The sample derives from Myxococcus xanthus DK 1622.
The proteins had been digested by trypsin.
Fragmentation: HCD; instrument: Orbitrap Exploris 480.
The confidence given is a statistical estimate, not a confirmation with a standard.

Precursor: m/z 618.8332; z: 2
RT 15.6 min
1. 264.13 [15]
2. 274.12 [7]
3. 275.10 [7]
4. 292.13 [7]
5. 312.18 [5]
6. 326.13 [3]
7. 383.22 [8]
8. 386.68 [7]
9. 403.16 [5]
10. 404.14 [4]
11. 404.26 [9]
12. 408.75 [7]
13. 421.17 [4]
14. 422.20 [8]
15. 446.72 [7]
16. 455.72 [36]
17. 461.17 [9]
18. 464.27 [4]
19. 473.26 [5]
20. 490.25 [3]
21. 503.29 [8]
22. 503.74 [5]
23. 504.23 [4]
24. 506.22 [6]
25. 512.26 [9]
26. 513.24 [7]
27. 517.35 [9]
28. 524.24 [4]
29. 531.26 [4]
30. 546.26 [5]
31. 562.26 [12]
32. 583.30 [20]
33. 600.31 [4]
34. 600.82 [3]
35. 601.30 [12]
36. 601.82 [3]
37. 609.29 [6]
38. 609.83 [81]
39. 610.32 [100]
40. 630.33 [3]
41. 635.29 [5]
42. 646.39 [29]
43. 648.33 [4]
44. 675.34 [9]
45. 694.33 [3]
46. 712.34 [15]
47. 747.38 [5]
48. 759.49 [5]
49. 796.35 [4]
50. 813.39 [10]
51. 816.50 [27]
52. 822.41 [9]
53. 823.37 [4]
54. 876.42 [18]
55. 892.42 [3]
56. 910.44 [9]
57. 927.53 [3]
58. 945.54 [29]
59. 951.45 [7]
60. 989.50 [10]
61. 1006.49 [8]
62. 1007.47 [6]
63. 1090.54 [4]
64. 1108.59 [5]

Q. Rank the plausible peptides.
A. QYEGIEITKR (99%)

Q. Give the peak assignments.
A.
* 264.13 = a2
* 274.12 = b2-H2O
* 275.10 = b2-NH3
* 292.13 = b2
* 403.16 = b3-H2O
* 404.14 = b3-NH3
* 404.26 = y3
* 408.75 = y7++
* 421.17 = b3
* 461.17 = b4-NH3
* 464.27 = y8-H2O++
* 517.35 = y4
* 609.83 = prec-H2O++
* 610.32 = prec-NH3++
* 646.39 = y5
* 816.50 = y7
* 927.53 = y8-H2O
* 945.54 = y8
* 1108.59 = y9
Looks chimeric with: ASQEFLGQSDR, charge 2, m/z 619.29; its peaks: y5 562.26, y6 675.34, y7 822.41, y8 951.45